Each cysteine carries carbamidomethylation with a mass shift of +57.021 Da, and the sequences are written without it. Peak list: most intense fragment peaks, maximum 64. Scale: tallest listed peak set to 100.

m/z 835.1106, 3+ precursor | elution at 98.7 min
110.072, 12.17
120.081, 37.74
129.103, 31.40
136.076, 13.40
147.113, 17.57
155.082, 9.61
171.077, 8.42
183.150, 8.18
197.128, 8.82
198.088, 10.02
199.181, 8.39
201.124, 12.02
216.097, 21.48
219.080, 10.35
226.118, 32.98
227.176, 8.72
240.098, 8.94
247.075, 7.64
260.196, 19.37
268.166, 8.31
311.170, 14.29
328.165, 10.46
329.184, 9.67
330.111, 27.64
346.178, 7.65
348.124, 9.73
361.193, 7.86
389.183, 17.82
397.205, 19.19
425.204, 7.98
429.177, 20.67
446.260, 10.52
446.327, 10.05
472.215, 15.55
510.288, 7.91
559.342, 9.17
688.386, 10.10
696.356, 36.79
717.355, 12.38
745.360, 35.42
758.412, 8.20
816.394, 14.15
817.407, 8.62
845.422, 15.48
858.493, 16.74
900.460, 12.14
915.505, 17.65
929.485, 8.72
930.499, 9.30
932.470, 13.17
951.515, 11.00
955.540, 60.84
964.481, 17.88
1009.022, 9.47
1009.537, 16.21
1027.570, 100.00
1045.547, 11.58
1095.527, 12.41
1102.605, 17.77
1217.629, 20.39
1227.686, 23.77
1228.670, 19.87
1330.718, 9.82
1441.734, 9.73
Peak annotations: 147.113 y1 +K, 260.196 y2 +I, 446.260 y4 +AD, 559.342 y5 +I, 688.386 y6 +E, 858.493 y8 +GI, 955.540 y9 +P, 1102.605 y10 +F, 1217.629 y11 +D, 1330.718 y12 +L, 216.097 b2 +NT, 329.184 b3 +L, 717.355 b6 +PQY, 1045.547 b9 +TVQ, 129.103 y1-H2O, 1441.734 y13-NH3, 198.088 b2-H2O, 311.170 b3-H2O, 900.460 b8-NH3, 268.166 PGI internal, 389.183 PQY internal, 397.205 PGIE internal, 510.288 PGIEI internal, 120.081 imm(F), 136.076 imm(Y)
Best candidate: NTLPQYTVQQLDFPGIEIADIK
Reliability: high
Molecular formula: C114H179N27O36
Calculated monoisotopic mass: 2502.3006 Da
Error: +3.7 ppm
Bond coverage: 14 of 21
Protein's organism: Apis mellifera
Precursor neutral mass: 2502.310 Da

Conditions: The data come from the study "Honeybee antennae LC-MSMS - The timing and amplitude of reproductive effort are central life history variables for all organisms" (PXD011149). The sample comes from Apis mellifera. Digestion was done with trypsin. Instrument | Q Exactive.